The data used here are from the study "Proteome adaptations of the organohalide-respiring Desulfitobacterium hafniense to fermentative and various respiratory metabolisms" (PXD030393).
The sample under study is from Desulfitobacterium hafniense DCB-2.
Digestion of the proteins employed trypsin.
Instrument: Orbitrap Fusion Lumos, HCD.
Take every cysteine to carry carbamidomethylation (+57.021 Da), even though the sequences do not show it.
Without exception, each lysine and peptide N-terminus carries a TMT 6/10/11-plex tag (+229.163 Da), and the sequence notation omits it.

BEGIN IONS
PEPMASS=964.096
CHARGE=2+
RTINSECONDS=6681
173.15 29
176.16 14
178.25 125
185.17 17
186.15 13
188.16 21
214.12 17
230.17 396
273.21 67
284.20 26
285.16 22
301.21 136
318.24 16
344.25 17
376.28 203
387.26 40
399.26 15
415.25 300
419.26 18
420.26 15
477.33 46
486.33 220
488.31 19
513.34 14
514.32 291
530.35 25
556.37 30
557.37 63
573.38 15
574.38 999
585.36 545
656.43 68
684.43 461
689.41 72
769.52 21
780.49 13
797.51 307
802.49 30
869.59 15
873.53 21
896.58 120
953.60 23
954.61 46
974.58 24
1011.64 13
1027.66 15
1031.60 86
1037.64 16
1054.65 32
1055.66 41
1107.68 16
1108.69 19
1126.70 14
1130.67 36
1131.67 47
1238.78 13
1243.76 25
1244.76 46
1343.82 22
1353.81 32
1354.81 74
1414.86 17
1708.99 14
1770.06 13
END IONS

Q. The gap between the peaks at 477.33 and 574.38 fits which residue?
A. The separation is 97.05, consistent with proline (P) at residue mass 97.05.

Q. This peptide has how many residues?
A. 15 residues long.

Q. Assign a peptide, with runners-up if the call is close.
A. ANVAVLVGTALDPTK
Match probability: 99%

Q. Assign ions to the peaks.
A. 214.12 internal NV, 230.17 whole tag, 273.21 a1+, 284.20 internal AVL, 285.16 internal NVA, 301.21 b1+, 376.28 y1+, 387.26 a2+, 415.25 b2+, 477.33 y2+, 486.33 a3+, 514.32 b3+, 556.37 y3-H2O+, 557.37 a4+, 574.38 y3+, 585.36 b4+, 656.43 a5+, 684.43 b5+, 689.41 y4+, 769.52 a6+, 780.49 b6-NH3+, 797.51 b6+, 802.49 y5+, 873.53 y6+, 896.58 b7+, 953.60 b8+, 974.58 y7+, 1031.60 y8+, 1054.65 b9+, 1055.66 b9+ M+1, 1107.68 b10-H2O+, 1108.69 b10-H2O+ M+1, 1130.67 y9+, 1131.67 y9+ M+1, 1238.78 b11+, 1243.76 y10+, 1353.81 b12+

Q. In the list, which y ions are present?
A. y1, y2, y3, y4, y5, y6, y7, y8, y9 and y10.

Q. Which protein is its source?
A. Swt1-like HEPN domain-containing protein (Dhaf_0639, B8FV58), residues 306 to 320.